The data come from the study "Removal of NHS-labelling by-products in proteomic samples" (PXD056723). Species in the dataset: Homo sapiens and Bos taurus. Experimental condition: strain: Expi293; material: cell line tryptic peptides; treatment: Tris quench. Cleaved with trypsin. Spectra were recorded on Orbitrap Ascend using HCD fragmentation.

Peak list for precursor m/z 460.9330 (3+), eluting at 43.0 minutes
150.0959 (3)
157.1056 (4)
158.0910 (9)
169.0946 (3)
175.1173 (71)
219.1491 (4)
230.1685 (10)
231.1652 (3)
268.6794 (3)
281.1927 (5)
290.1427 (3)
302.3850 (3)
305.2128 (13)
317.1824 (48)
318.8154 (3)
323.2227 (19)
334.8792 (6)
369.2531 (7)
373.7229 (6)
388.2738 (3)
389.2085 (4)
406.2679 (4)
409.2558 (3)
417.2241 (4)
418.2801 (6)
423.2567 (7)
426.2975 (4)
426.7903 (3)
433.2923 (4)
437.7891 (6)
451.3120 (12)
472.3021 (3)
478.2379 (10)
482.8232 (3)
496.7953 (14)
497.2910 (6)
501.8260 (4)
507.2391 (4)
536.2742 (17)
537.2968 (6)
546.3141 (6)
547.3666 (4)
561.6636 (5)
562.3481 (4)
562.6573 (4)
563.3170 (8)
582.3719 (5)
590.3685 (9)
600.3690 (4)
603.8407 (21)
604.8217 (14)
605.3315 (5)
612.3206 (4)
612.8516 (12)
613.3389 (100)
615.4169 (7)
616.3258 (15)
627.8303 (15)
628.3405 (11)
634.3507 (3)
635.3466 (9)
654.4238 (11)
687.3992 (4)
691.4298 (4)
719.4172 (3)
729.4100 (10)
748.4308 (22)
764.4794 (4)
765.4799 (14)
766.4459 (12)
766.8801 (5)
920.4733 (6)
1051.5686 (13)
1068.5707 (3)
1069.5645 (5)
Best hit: (tmtpro)-RGDIVFVDR (secure)
Mods: a TMTpro tag on the N-terminus | Formula: C55[13C]7H102N16[15N]2O17 | Precursor error: -5.4 ppm | Matched intensity: 39% | Cleavages seen: 7 of 8 | From protein: Serine palmitoyltransferase 1 (SPTLC1, O15269) | Protein positions: 181-189 | Species: Homo sapiens | Measured neutral mass: 1379.777 Da | Order taken from the database: G2-D3
Fragment annotation: y1 = 175.1173 | b3 2+ = 317.1824 | y6 = 748.4308 | b8 2+ = 603.8407 | y4 = 536.2742 | b3-NH3 = 616.3258 | b6 2+ = 496.7953 | intact tag = 305.2128 | b4-NH3 = 729.4100 | y5 = 635.3466 | y1-NH3 = 158.0910 | b5 2+ = 423.2567 | b4 2+ = 373.7229 | y8 = 920.4733 | b7 2+ = 546.3141 | y3 = 389.2085 | y1-H2O = 157.1056 | y2 = 290.1427